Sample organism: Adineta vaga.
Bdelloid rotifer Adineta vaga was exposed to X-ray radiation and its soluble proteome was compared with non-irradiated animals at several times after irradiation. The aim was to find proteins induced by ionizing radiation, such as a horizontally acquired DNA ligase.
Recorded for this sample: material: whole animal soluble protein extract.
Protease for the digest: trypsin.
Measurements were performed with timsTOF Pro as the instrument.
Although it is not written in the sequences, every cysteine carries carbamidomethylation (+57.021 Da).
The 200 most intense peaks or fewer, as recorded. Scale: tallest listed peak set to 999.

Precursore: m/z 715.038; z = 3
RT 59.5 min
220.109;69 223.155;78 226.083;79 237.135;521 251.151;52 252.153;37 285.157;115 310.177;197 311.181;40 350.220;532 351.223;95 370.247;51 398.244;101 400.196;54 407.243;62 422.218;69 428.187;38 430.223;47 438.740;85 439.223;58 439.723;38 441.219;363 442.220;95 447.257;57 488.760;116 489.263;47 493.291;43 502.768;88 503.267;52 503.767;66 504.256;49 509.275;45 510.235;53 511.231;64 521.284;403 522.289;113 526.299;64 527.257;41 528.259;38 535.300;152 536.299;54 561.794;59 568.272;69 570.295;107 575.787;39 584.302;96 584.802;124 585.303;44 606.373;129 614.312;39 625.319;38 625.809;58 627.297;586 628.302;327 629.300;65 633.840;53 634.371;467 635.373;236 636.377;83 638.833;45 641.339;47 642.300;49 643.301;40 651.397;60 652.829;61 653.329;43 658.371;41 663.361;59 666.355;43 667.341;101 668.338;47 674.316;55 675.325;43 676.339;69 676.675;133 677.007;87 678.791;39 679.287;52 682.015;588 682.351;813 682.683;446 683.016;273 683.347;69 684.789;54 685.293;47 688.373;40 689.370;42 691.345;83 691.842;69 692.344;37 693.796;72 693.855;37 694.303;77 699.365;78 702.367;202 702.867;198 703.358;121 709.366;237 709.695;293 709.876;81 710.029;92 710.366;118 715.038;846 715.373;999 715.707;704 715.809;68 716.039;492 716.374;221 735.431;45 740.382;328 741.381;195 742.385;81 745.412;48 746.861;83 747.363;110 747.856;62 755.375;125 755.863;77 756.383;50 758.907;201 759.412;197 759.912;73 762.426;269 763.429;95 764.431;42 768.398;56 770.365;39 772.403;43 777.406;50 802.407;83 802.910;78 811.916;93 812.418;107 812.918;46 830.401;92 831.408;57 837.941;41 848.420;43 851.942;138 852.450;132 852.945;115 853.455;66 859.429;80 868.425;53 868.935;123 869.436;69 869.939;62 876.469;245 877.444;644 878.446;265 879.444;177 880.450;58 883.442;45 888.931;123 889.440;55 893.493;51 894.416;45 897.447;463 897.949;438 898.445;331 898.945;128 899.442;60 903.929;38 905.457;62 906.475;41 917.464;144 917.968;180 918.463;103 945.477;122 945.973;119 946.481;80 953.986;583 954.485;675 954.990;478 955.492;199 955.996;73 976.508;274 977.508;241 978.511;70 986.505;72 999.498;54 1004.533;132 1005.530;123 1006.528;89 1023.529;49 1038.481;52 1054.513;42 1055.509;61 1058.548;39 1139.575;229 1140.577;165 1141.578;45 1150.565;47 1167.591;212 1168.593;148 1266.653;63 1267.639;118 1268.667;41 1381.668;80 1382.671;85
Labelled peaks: 310.177: y2 +YK | 441.219: y3 +M | 627.297: y4 +W | 740.382: y5 +I | 877.444: y6 +H | 439.223: y6++ | 811.916: y12++ | 868.935: y13++ +N | 897.447: y14++ +G | 953.986: y15++ +I | 682.015: y16+++ +H | 237.135: b2 +VH | 350.220: b3 +I | 407.243: b4 +G | 521.284: b5 +N | 1266.653: b11 | 633.840: b11++ | 702.367: b12++ +H | 758.907: b13++ +I | 851.942: b14++ +W | 917.464: b15++ +M | 888.931: y14-NH3++ | 945.477: y15-NH3++ | 504.256: b5-NH3 | 625.319: b11-NH3++ | 693.855: b12-NH3++ | 493.291: a5 | 709.366: prec-NH3+++ | 715.038: prec+++ | 223.155: internal HI-CO | 251.151: internal HI | 285.157: internal IGN | 422.218: internal HIGN | 568.272: internal HIWM | 311.181: y2 13C | 351.223: b3 13C | 439.723: y6++ 13C | 442.220: y3 13C | 522.289: b5 13C | 628.302: y4 13C | 629.300: y4 13C2 | 682.351: y16+++ 13C | 682.683: y16+++ 13C2 | 683.016: y16+++ 13C3 | 702.867: b12++ 13C | 709.695: prec-NH3+++ 13C | 710.029: prec-NH3+++ 13C2 | 710.366: prec-NH3+++ 13C3 | 715.373: prec+++ 13C | 715.707: prec+++ 13C2 | 716.039: prec+++ 13C3 | 741.381: y5 13C | 742.385: y5 13C2 | 759.412: b13++ 13C | 759.912: b13++ 13C2 | 812.418: y12++ 13C | 812.918: y12++ 13C2 | 852.450: b14++ 13C | 852.945: b14++ 13C2 | 869.436: y13++ 13C | 869.939: y13++ 13C2 | 878.446: y6 13C | 879.444: y6 13C2 | 880.450: y6 13C3 | 889.440: y14-NH3++ 13C | 897.949: y14++ 13C | 898.445: y14++ 13C2 | 898.945: y14++ 13C3 | 917.968: b15++ 13C | 918.463: b15++ 13C2 | 945.973: y15-NH3++ 13C | 946.481: y15-NH3++ 13C2 | 954.485: y15++ 13C | 954.990: y15++ 13C2 | 955.492: y15++ 13C3
Rank 1: VHIGNVQNQYIHIWMYK
Certainty: likely, 80%
Alternatives: VHIGNVQQNYIHIWMYK - unlikely, 15%
Measured neutral mass: 2142.092 Da